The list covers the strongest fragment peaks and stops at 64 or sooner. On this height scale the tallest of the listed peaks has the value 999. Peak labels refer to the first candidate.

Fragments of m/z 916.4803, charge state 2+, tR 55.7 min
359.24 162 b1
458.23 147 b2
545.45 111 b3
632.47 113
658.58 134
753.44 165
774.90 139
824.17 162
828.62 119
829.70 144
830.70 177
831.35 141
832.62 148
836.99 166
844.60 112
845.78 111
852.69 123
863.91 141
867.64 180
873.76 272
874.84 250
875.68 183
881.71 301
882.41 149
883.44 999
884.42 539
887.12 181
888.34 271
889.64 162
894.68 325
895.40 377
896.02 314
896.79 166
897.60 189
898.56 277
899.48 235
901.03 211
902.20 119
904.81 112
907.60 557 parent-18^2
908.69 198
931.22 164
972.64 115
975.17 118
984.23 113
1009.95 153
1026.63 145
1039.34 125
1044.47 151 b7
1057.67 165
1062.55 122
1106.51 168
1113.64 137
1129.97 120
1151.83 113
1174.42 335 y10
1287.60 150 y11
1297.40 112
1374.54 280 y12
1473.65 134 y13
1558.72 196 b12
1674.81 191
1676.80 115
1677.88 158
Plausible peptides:
1. [+229.1629]-EVSLGC[+125.0477]TLSGQEVR [0.99]
Mods: a TMT 6/10/11-plex tag on the N-terminus and N-ethylmaleimide on C6; Chemical formula: C74[13C]4H131N20[15N]O27S; Theoretical neutral mass: 1830.9349 Da; Error: +6.1 ppm; Matched intensity: 18%; Protein: Beta-2-syntrophin (Sntb2, Q61235); Position in protein: 425-438; Stretches of unproven order: G5-T7, L8-E12, V13-R14

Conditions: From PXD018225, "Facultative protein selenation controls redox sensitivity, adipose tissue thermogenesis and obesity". The material is from Mus musculus. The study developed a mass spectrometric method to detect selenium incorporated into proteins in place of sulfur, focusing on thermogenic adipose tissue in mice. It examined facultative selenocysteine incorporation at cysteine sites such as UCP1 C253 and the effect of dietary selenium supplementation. The proteins had been digested by trypsin. Acquired on LTQ Orbitrap Velos with CID. Fragment masses are of low resolution, good to about 0.5 m/z.